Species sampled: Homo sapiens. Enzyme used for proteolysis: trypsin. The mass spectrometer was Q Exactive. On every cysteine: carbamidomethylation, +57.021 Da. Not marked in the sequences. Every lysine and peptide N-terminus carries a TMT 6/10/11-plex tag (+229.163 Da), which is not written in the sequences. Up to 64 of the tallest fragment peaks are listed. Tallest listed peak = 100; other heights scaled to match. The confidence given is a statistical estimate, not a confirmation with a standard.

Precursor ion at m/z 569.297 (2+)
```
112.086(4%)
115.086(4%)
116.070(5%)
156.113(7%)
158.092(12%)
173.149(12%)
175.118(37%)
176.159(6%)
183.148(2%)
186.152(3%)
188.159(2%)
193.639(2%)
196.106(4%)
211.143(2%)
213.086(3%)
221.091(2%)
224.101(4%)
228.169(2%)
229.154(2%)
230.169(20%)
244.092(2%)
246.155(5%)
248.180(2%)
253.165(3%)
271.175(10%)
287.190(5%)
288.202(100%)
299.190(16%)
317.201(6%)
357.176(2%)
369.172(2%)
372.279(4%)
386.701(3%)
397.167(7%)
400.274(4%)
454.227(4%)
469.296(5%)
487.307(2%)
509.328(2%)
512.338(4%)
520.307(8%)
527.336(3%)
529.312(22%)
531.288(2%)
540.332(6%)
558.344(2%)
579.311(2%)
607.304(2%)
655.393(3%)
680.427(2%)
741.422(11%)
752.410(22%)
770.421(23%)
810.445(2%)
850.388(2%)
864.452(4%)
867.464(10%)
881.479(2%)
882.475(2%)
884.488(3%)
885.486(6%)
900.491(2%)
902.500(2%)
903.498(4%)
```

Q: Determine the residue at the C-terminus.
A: Residue: arginine (R).

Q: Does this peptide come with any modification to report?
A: Yes, list phosphorylation on S1.

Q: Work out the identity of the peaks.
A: [(112.086, "immonium R-NH3"), (158.092, "y1-NH3"), (175.118, "y1"), (183.148, "int(PL-CO)"), (211.143, "int(PL)"), (230.169, "whole tag"), (244.092, "int(QD)"), (271.175, "y2-NH3"), (288.202, "y2"), (357.176, "int(LQD)"), (369.172, "a1"), (397.167, "b1"), (454.227, "int(PLQD)"), (509.328, "b3-H3PO4"), (520.307, "parent-H3PO4++"), (531.288, "y4"), (579.311, "a3"), (607.304, "b3"), (741.422, "y6"), (752.410, "b5-H3PO4"), (850.388, "b5")]

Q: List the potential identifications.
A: S[Phospho]PLQDLR
P(correct): 90%